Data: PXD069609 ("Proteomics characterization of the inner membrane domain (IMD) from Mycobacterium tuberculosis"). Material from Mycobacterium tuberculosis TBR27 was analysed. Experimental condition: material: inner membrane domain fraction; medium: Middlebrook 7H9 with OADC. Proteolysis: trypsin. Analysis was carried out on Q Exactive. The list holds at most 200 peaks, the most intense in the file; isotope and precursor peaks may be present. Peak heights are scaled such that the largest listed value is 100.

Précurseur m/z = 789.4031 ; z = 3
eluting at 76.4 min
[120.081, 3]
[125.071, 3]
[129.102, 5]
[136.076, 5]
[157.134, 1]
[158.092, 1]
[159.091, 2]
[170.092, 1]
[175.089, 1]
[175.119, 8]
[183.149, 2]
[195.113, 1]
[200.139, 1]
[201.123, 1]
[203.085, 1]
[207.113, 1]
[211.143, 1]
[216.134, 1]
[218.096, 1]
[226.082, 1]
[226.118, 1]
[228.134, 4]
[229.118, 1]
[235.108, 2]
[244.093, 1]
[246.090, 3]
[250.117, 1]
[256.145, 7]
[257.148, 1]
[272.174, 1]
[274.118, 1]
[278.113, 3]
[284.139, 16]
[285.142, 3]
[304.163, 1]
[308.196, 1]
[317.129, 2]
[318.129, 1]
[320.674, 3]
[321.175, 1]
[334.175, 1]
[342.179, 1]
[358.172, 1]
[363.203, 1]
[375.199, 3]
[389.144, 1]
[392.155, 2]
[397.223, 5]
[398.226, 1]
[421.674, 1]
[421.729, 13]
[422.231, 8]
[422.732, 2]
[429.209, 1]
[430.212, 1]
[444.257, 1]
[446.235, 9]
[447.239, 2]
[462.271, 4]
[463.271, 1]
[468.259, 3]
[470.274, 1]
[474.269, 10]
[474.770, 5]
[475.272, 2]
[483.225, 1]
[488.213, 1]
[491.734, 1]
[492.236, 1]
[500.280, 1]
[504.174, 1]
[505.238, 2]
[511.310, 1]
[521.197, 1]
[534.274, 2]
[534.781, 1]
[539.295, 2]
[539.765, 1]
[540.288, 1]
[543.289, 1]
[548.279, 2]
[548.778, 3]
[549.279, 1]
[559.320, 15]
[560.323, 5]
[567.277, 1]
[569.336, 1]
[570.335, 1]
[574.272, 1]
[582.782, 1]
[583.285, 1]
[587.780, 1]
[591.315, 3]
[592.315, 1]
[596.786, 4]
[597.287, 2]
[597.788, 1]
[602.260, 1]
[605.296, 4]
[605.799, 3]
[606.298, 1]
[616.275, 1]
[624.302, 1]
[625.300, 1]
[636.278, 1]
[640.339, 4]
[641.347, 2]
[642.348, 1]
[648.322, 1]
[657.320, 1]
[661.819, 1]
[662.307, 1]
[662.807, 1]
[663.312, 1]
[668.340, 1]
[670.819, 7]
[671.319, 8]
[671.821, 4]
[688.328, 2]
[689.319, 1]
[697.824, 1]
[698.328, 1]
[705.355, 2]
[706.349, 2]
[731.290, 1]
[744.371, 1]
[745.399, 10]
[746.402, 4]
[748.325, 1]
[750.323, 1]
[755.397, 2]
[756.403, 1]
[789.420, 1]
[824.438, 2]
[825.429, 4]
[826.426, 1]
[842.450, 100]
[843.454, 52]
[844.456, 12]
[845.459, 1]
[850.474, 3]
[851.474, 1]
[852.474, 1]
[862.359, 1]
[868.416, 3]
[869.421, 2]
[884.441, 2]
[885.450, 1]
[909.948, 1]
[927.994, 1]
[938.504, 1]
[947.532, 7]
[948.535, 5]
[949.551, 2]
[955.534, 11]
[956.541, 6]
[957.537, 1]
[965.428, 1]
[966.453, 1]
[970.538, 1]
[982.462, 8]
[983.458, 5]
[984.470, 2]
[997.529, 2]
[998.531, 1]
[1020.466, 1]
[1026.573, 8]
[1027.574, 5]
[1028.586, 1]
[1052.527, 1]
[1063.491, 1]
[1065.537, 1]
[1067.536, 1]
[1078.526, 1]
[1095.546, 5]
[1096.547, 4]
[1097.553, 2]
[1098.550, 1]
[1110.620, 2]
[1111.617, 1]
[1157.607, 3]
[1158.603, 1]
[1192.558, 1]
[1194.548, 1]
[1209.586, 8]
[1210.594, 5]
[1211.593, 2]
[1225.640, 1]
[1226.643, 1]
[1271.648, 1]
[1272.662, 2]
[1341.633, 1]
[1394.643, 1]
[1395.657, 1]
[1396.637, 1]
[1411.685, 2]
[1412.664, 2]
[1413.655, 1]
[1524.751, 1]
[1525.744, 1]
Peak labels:
- imm(F), 120.081
- imm(Y), 136.076
- y1-NH3, 158.092
- imm(W), 159.091
- internal MA-CO, 175.089
- y1, 175.119
- internal IP-CO, 183.149
- internal NL-CO, 200.139
- internal VE-CO, 201.123
- internal MA, 203.085
- internal SF-CO, 207.113
- internal IP, 211.143
- b2, 216.134
- internal NM-CO, 218.096
- internal EN-H2O, 226.082
- internal NL, 228.134
- internal VE, 229.118
- internal SF, 235.108
- internal EN, 244.093
- internal NM, 246.090
- internal NY-CO, 250.117
- internal PW-CO, 256.145
- internal PW-CO 13C, 257.148
- internal NY, 278.113
- internal PW, 284.139
- internal PW 13C, 285.142
- y2, 304.163
- internal NMA, 317.129
- internal NMA 13C, 318.129
- internal SFV, 334.175
- internal NLN, 342.179
- y3-NH3, 358.172
- b3, 363.203
- y3, 375.199
- internal NYN, 392.155
- internal IPW, 397.223
- internal IPW 13C, 398.226
- y7(2+), 421.729
- y7(2+) 13C, 422.231
- y7(2+) 13C2, 422.732
- y4-NH3, 429.209
- internal LNMA, 430.212
- b4-H2O, 444.257
- y4, 446.235
- y4 13C, 447.239
- b4, 462.271
- b4 13C, 463.271
- internal AIPW, 468.259
- b8-NH3(2+), 483.225
- b8(2+), 491.734
- b8(2+) 13C, 492.236
- internal NYNL, 505.238
- internal ENYN, 521.197
- internal PWIAA, 539.295
- b9-NH3(2+), 539.765
- b9(2+), 548.279
- b9(2+) 13C, 548.778
- b9(2+) 13C2, 549.279
- y5, 559.320
- y5 13C, 560.323
- b5, 591.315
- b5 13C, 592.315
- b10-NH3(2+), 596.786
- b10-NH3(2+) 13C, 597.287
- b10-NH3(2+) 13C2, 597.788
- b10(2+), 605.296
- b10(2+) 13C, 605.799
- b10(2+) 13C2, 606.298
- b11-H2O(2+), 661.819
- b11-NH3(2+), 662.307
- b11-NH3(2+) 13C, 662.807
- b11-NH3(2+) 13C2, 663.312
- internal PWIAAE, 668.340
- b11(2+), 670.819
- b11(2+) 13C, 671.319
- b11(2+) 13C2, 671.821
- b6-NH3, 688.328
- b6-NH3 13C, 689.319
- b12-NH3(2+), 697.824
- b6, 705.355
- b6 13C, 706.349
- y6, 745.399
- y6 13C, 746.402
- y7-H2O, 824.438
- y7-NH3, 825.429
- y7-NH3 13C, 826.426
- y7, 842.450
- y7 13C, 843.454
- y7 13C2, 844.456
- y7 13C3, 845.459
- b7, 868.416
- b7 13C, 869.421
- y8-NH3, 938.504
- y8, 955.534
- y8 13C, 956.541
- y8 13C2, 957.537
- b8-NH3, 965.428
- b8, 982.462
- b8 13C, 983.458
- b8 13C2, 984.470
- y9, 1026.573
- y9 13C, 1027.574
- y9 13C2, 1028.586
- b9-NH3, 1078.526
- b9, 1095.546
- b9 13C, 1096.547
- b9 13C2, 1097.553
- b9 13C3, 1098.550
- y10, 1157.607
- y10 13C, 1158.603
- b10-NH3, 1192.558
- b10, 1209.586
- b10 13C, 1210.594
- b10 13C2, 1211.593
- y11, 1271.648
- y11 13C, 1272.662
- b12-NH3, 1394.643
- b12-NH3 13C, 1395.657
- b13, 1524.751
- b13 13C, 1525.744
Rank 1: KSFVENYNLNMAIPWIAAER [confident, 99%]
Mods: none | Precursor mass error: -0.6 ppm | Explained intensity: 82% | Protein match: Biotin-dependent long chain acyl-coenzyme A carboxylase beta4 subunit (accD4, O53578) | Position in protein: 462-481 | Measured neutral mass: 2365.187 Da